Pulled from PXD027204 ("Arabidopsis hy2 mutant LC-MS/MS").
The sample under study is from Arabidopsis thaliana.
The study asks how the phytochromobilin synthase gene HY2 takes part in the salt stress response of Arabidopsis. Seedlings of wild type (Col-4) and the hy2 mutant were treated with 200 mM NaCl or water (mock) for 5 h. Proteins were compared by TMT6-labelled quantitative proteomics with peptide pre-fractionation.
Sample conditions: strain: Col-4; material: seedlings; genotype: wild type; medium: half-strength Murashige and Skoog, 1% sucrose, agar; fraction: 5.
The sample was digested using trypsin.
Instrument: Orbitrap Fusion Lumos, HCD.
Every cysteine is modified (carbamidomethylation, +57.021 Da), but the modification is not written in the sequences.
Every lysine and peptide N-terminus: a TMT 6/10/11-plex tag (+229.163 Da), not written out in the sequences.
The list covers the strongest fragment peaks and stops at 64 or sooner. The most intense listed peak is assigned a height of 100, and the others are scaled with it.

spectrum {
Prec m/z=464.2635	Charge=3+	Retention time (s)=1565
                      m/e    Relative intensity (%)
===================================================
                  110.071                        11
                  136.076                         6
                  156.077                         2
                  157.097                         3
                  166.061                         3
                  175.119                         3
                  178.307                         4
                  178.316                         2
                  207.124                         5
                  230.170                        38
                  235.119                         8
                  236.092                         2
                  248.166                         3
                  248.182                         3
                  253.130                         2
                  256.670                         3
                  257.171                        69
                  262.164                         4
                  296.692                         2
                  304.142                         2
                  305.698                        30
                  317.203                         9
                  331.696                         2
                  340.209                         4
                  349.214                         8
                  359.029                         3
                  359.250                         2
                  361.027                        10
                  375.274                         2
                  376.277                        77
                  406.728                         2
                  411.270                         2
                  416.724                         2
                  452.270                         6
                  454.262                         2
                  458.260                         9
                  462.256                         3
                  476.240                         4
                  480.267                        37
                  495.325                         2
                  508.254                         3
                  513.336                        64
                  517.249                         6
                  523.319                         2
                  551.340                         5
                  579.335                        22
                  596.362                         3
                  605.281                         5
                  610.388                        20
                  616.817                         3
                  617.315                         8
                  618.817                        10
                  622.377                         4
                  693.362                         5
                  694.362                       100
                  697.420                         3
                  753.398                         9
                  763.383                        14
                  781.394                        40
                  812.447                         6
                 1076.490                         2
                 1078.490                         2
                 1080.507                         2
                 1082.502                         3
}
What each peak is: y1 +K 376.277; y2 +H 513.336; y2^2 257.171; y3 +P 610.388; y3^2 305.698; y4 +S 697.420; y4^2 349.214; y5 +D 812.447; y5^2 406.728; b1 +S 317.203; b2 +Y 480.267; b3 +V 579.335; b4 +D 694.362; b5 +S 781.394; b7^2 +PH 508.254; y1-NH3 359.250; y2-H2O 495.325; y4-H2O^2 340.209; b2-H2O 462.256; b5-H2O 763.383; a2 452.270; a3 551.340; a5 753.398; prec-H2O^3 458.260; internal-PH-CO 207.124; internal-PH 235.119; H immonium 110.071; Y immonium 136.076; whole tag 230.170
Top candidate: SYVDSPHK, 99%
Mods: only the fixed ones; Elemental formula: C57[13C]8H101N13[15N]2O18; Theoretical neutral mass: 1389.7658 Da; Bond coverage: 7 of 7; Observed mass: 1389.769 Da; Order not fixed by the main ion series: none